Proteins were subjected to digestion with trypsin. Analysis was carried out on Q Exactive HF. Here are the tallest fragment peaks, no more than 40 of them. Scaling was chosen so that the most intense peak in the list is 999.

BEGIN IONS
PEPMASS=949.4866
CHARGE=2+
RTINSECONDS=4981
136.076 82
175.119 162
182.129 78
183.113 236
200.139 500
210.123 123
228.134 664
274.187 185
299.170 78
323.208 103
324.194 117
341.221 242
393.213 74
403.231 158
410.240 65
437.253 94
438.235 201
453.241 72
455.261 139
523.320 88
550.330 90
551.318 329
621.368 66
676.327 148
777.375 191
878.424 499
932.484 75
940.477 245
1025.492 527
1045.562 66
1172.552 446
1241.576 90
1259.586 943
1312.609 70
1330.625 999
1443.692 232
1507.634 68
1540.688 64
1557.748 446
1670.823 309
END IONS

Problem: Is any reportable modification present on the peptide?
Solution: Negative.

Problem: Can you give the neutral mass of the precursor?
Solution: Neutral mass = 2 × (m/z − 1.00728) = 1896.959 Da.

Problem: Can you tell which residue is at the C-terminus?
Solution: Arginine, R.

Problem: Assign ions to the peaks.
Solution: 175.119 y1, 274.187 y2, 403.231 y3, 676.327 y6, 777.375 y7, 878.424 y8, 1025.492 y9, 1172.552 y10, 1259.586 y11, 1330.625 y12, 1443.692 y13, 1557.748 y14, 1670.823 y15, 228.134 b2, 341.221 b3, 455.261 b4, 1241.576 y11-H2O, 1312.609 y12-H2O, 210.123 b2-H2O, 323.208 b3-H2O, 324.194 b3-NH3, 437.253 b4-H2O, 438.235 b4-NH3, 550.330 b5-H2O, 551.318 b5-NH3, 621.368 b6-H2O, 200.139 a2, 940.477 precursor-H2O^2, 299.170 internal-NLA

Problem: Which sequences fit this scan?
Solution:
#1 QVLNLASFFTTGTDEVR: 99%

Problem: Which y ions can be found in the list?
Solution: y1, y2, y3, y6, y7, y8, y9, y10, y11, y12, y13, y14 and y15.

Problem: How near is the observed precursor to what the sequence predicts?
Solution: Theory gives m/z 949.4863; the error is then +0.3 ppm.